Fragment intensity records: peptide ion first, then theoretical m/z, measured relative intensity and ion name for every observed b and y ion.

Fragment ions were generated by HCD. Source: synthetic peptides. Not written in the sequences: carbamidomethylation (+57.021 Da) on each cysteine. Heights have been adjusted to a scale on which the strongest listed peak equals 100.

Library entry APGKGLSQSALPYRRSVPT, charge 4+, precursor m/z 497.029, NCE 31
169.097 <6> <b2>
217.118 <7> <y2>
370.208 <1> <b8^2>
413.725 <1> <b9^2>
488.272 <18> <y8^2>
524.319 <2> <b6>
544.814 <14> <y9^2>
580.333 <30> <y10^2>
587.332 <10> <y16^3>
606.339 <48> <y17^3>
611.351 <4> <b7>
623.849 <100> <y11^2>
638.690 <81> <y18^3>
687.878 <23> <y12^2>
731.394 <18> <y13^2>
787.936 <6> <y14^2>
816.447 <37> <y15^2>
880.494 <2> <y16^2>
909.005 <6> <y17^2>

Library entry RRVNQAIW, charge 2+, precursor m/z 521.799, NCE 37
205.097 <52> <y1>
263.664 <21> <b4^2>
318.181 <14> <y2>
327.693 <55> <b5^2>
363.212 <100> <b6^2>
412.278 <4> <b3>
419.754 <22> <b7^2>
526.321 <19> <b4>
654.379 <11> <b5>
725.417 <27> <b6>
838.501 <10> <b7>

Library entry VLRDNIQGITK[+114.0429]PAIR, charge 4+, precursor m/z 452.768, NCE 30
175.119 <11> <y1>
213.160 <1> <b2>
228.650 <12> <y4^2>
288.203 <4> <y2>
299.669 <3> <b5^2>
349.719 <5> <y5^2>
356.211 <3> <b6^2>
359.240 <9> <y3>
369.261 <1> <b3>
400.243 <10> <y6^2>
404.247 <1> <y10^3>
420.240 <3> <b7^2>
448.751 <2> <b8^2>
456.293 <100> <y4>
456.785 <3> <y7^2>
484.288 <4> <b4>
485.296 <2> <y8^2>
549.325 <1> <y9^2>
555.817 <2> <b10^2>
570.332 <3> <y14^3>
598.331 <44> <b5>
698.431 <7> <y5>
711.415 <18> <b6>
799.478 <15> <y6>
839.473 <4> <b7>
896.495 <7> <b8>
912.562 <2> <y7>
969.584 <3> <y8>
1009.579 <2> <b9>

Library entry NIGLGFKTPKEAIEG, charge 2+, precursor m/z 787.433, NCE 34
205.082 <9> <y2>
228.134 <100> <b2>
285.156 <61> <b3>
318.166 <6> <y3>
372.200 <1> <y7^2>
398.240 <6> <b4>
455.261 <4> <b5>
486.772 <3> <y9^2>
518.246 <2> <y5>
593.335 <6> <b11^2>
602.330 <4> <b6>
628.854 <12> <b12^2>
645.359 <3> <y12^2>
646.341 <3> <y6>
673.869 <10> <y13^2>
685.396 <2> <b13^2>
730.425 <5> <b7>
743.393 <29> <y7>
831.472 <16> <b8>
844.441 <7> <y8>
928.525 <1> <b9>
972.536 <27> <y9>
1056.620 <2> <b10>
1119.604 <5> <y10>
1176.626 <17> <y11>
1185.663 <3> <b11>
1256.700 <5> <b12>
1289.710 <2> <y12>
1346.731 <14> <y13>
1369.784 <1> <b13>

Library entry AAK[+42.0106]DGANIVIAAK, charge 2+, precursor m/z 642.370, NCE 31
143.081 <10> <b2>
147.113 <45> <y1>
218.150 <11> <y2>
289.187 <35> <y3>
313.187 <46> <b3>
402.271 <24> <y4>
428.214 <9> <b4>
441.738 <2> <b9^2>
501.340 <20> <y5>
571.332 <35> <y11^2>
606.851 <2> <y12^2>
614.424 <7> <y6>
670.315 <3> <b7>
728.466 <15> <y7>
783.400 <3> <b8>
799.504 <11> <y8>
856.525 <56> <y9>
882.468 <3> <b9>
971.552 <100> <y10>
995.552 <3> <b10>
1066.589 <2> <b11>
1141.658 <13> <y11>

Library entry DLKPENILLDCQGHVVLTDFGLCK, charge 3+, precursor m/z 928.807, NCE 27
147.113 <2> <y1>
229.118 <5> <b2>
307.143 <15> <y2>
357.213 <8> <b3>
477.249 <5> <y4>
624.317 <22> <y5>
644.840 <5> <y11^2>
739.344 <5> <y6>
817.395 <25> <y14^2>
840.392 <8> <y7>
866.938 <10> <b15^2>
874.908 <8> <y15^2>
916.472 <5> <b16^2>
931.450 <8> <y16^2>
953.476 <12> <y8>
973.014 <2> <b17^2>
987.992 <10> <y17^2>
1044.534 <2> <y18^2>
1052.544 <18> <y9>
1081.052 <10> <b19^2>
1101.556 <2> <y19^2>
1151.631 <15> <b10>
1166.077 <2> <y20^2>
1214.604 <100> <y21^2>
1239.639 <2> <b22^2>
1278.651 <2> <y22^2>
1345.693 <5> <y12>

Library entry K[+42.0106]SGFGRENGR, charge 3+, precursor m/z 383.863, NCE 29
175.119 <3> <y1>
258.145 <2> <b2>
344.678 <3> <y6^2>
346.183 <3> <y3>
418.212 <4> <y7^2>
446.723 <40> <y8^2>
475.226 <4> <y4>
490.239 <100> <y9^2>

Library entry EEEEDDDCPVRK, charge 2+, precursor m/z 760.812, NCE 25
147.113 <19> <y1>
259.092 <42> <b2>
303.214 <18> <y2>
388.135 <24> <b3>
445.213 <14> <y7^2>
499.335 <41> <y4>
517.178 <11> <b4>
567.248 <18> <y9^2>
631.770 <90> <y10^2>
659.366 <100> <y5>
696.291 <17> <y11^2>
747.232 <22> <b6>
774.393 <41> <y6>
862.258 <39> <b7>
889.420 <52> <y7>
1004.447 <38> <y8>
1133.489 <39> <y9>
1262.532 <44> <y10>
1374.511 <17> <b11>

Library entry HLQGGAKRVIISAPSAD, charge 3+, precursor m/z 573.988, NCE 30
134.045 <13> <y1>
205.082 <19> <y2>
251.150 <22> <b2>
292.114 <3> <y3>
379.209 <2> <b3>
389.167 <33> <y4>
460.204 <2> <y5>
474.280 <2> <b9^2>
493.252 <1> <b5>
530.822 <6> <b10^2>
564.289 <2> <b6>
587.364 <11> <b11^2>
630.880 <13> <b12^2>
666.399 <100> <b13^2>
671.378 <1> <y14^2>
714.925 <4> <b14^2>
758.441 <42> <b15^2>
793.960 <8> <b16^2>

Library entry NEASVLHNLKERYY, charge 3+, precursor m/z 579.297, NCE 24
244.093 <33> <b2>
315.130 <11> <b3>
493.259 <2> <y7^2>
561.788 <9> <y8^2>
618.330 <14> <y9^2>
630.288 <2> <y4>
667.864 <11> <y10^2>
711.380 <47> <y11^2>
746.899 <100> <y12^2>
811.420 <7> <y13^2>

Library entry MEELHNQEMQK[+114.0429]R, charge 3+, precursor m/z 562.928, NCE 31
175.119 <10> <y1>
261.090 <25> <b2>
338.682 <3> <y4^2>
390.133 <6> <b3>
417.257 <8> <y2>
441.692 <4> <b7^2>
506.214 <6> <b8^2>
524.254 <2> <y7^2>
545.315 <25> <y3>
592.783 <45> <y8^2>
649.325 <24> <y9^2>
676.356 <33> <y4>
713.846 <64> <y10^2>
754.319 <3> <b6>
778.368 <100> <y11^2>
805.398 <21> <y5>
882.377 <6> <b7>
933.457 <12> <y6>
1011.420 <7> <b8>
1047.500 <22> <y7>
1184.559 <2> <y8>

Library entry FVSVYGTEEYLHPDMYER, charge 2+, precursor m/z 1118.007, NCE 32
175.119 <9> <y1>
247.144 <22> <b2>
304.162 <3> <y2>
334.176 <22> <b3>
433.245 <3> <b4>
467.225 <4> <y3>
598.265 <35> <y4>
713.292 <5> <y5>
791.846 <3> <y12^2>
810.345 <100> <y6>
820.357 <9> <y13^2>
901.888 <14> <y14^2>
947.404 <44> <y7>
951.422 <6> <y15^2>
994.938 <13> <y16^2>
1012.462 <3> <b9>
1060.488 <19> <y8>
1223.551 <20> <y9>
1352.594 <13> <y10>
1425.668 <9> <b12>
1481.637 <11> <y11>
1582.684 <9> <y12>
1637.748 <2> <b14>
1639.706 <35> <y13>
1802.769 <22> <y14>
1901.837 <2> <y15>
1988.870 <5> <y16>